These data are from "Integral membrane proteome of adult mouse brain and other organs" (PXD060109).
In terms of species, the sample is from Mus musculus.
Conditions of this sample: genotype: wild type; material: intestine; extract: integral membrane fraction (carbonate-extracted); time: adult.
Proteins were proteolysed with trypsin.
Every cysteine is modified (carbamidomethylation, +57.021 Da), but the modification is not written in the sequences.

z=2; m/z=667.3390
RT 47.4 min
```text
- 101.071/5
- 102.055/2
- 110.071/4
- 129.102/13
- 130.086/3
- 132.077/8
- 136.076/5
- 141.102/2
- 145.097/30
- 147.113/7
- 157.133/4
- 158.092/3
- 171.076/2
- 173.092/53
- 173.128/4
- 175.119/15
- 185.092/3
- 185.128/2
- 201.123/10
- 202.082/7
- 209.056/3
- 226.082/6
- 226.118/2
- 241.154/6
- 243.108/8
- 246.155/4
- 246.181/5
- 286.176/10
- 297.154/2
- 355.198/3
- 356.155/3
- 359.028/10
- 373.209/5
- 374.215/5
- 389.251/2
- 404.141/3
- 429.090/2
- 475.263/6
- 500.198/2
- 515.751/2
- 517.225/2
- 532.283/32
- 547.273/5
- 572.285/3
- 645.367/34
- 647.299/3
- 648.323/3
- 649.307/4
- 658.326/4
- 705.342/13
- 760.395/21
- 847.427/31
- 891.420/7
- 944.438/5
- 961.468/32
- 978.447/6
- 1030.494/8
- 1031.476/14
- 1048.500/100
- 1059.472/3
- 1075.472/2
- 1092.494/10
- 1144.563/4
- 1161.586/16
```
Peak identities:
* 1048.500 = y10
* 173.092 = b2
* 645.367 = y6
* 532.283 = y5
* 961.468 = y9
* 847.427 = y8
* 145.097 = a2
* 760.395 = y7
* 1161.586 = y11
* 175.119 = y1
* 1031.476 = y10-NH3
* 286.176 = b3
* 201.123 = internal-IS
* 1030.494 = y10-H2O
* 202.082 = internal-SN
* 475.263 = y4
* 374.215 = y3
* 944.438 = y9-NH3
* 373.209 = b4
* 101.071 = imm Q
* 246.155 = y2
* 173.128 = internal-IS-CO
* 1144.563 = y11-NH3
* 157.133 = internal-AI-CO
* 404.141 = internal-SNSD
* 158.092 = y1-NH3
* 572.285 = y11-H2O^2
* 355.198 = b4-H2O
* 185.128 = internal-AI
* 515.751 = y10-H2O^2
Candidate: TAISNSDLGTQAR (0.99)
Calculated mass: 1332.6634 Da
Backbone bonds with an ion: 11 of 12
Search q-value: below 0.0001
Organism: Mus musculus
Measured neutral mass: 1332.663 Da
Further peaks fit a co-eluting peptide: NQNSWGTGEDVK (2+, m/z 667.80): y1 147.113, b2 243.108, y2 246.181, y5 547.273, y6 648.323, y7 705.342, y8 891.420, y9 978.447, y10 1092.494